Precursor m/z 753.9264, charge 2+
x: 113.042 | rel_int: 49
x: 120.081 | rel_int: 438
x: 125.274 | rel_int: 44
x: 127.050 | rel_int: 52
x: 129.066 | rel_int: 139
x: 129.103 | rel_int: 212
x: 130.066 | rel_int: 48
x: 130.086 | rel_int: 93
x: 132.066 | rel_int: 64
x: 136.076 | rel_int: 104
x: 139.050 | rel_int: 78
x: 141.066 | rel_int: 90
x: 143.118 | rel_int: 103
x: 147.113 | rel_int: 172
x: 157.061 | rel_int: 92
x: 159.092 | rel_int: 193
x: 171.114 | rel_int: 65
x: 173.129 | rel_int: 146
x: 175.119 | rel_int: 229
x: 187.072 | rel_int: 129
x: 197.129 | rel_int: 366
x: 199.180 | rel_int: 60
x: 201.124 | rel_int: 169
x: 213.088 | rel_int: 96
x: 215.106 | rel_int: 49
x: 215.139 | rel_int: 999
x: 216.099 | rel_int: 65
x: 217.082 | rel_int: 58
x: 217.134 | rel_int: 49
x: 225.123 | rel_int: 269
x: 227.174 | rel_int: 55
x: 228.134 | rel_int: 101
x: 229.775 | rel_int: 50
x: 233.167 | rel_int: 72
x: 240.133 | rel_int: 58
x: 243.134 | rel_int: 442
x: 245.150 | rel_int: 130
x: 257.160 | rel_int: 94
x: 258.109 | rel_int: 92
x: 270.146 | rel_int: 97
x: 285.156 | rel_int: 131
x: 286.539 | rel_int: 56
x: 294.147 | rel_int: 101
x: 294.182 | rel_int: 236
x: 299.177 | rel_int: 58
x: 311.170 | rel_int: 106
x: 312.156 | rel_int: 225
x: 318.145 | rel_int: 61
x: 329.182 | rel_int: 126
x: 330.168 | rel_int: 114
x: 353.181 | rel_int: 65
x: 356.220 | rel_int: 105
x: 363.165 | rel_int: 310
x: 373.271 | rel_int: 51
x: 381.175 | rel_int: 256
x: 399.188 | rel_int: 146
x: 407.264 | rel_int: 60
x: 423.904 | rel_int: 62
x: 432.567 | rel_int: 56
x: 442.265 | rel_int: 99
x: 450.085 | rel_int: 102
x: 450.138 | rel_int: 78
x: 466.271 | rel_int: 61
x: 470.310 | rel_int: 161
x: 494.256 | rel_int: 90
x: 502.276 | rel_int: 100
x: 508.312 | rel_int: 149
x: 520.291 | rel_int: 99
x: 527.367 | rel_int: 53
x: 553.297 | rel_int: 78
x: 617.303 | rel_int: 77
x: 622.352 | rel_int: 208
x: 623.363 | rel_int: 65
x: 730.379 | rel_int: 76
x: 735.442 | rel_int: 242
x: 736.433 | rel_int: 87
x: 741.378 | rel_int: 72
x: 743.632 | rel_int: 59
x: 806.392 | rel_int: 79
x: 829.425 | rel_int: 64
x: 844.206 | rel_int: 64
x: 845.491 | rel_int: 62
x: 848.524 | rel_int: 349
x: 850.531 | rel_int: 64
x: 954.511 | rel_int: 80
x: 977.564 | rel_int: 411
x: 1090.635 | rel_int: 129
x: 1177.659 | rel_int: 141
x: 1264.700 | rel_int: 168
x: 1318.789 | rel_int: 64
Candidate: ELSSLELLNTLFK, probability 99%
Elemental formula: C69H115N15O22 | Theoretical neutral mass: 1505.8341 Da | Mass error: +2.7 ppm | Backbone bonds with an ion: 11 of 12
Peak annotations:
y1 +K 147.113
y2 +F 294.182
y3 +L 407.264
y4 +T 508.312
y5 +N 622.352
y6 +L 735.442
y7 +L 848.524
y8 +E 977.564
y9 +L 1090.635
y11 +SS 1264.700
b2 +EL 243.134
b3 +S 330.168
y1-H2O 129.103
y1-NH3 130.086
b2-H2O 225.123
b3-H2O 312.156
b4-H2O 399.188
a2 215.139
int LS-CO 173.129
int LL-CO 199.180
int LS 201.124
int NT 216.099
int LL 227.174
int LN 228.134
int LNT-H2O 311.170
int LNT 329.182
int LEL 356.220
int LLNT 442.265
F immonium 120.081

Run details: The sample under study is from Sus scrofa domesticus. Recorded for this sample: material: decellularized heart extracellular matrix hydrogel. Proteins were digested with trypsin. The fragmentation method was HCD, and the measurements were made on Q Exactive HF.